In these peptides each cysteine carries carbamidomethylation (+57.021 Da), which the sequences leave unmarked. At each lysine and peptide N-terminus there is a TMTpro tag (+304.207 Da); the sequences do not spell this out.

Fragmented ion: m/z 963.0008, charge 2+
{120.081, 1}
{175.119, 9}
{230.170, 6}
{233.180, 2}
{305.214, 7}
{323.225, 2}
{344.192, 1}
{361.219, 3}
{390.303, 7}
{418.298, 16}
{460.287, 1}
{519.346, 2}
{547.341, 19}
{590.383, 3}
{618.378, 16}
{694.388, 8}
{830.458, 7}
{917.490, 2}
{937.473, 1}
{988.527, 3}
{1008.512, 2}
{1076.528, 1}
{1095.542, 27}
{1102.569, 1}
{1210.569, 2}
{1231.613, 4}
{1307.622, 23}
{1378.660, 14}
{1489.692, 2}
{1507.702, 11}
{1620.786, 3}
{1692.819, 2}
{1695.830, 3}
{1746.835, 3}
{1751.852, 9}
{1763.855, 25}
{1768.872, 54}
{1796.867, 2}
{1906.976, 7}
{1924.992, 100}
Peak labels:
y1 175.119
y3 361.219
y4 460.287
y6 694.388
y8 937.473
y9 1008.512
y10 1095.542
y11 1210.569
y12 1307.622
y13 1378.660
y14 1507.702
b1 418.298
b2 547.341
b3 618.378
b5 830.458
b6 917.490
b7 988.527
b8 1102.569
b9 1231.613
y3-NH3 344.192
y14-H2O 1489.692
a1 390.303
a2 519.346
a3 590.383
parent 1924.992
immonium F 120.081
intact tag 305.214
Candidates, best first: {"LEAPDSANESFVSVR": "high, 99%"}
PTMs: only the fixed ones
Elemental formula: C77[13C]7H134N20[15N]2O29
Intensity explained: 71%
Backbone bonds with an ion: 12 of 14
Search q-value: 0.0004
Protein's organism: Python bivittatus

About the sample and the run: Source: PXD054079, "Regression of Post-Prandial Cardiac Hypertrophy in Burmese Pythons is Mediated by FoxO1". The sample comes from Python bivittatus. Recorded for this sample: material: heart ventricle tissue; mixed: pooled feeding timepoints (TMT multiplex). Protein cleavage by trypsin. The data come from Q Exactive HF-X. Where isotope peaks gave a fragment's charge, it was converted to its singly charged m/z.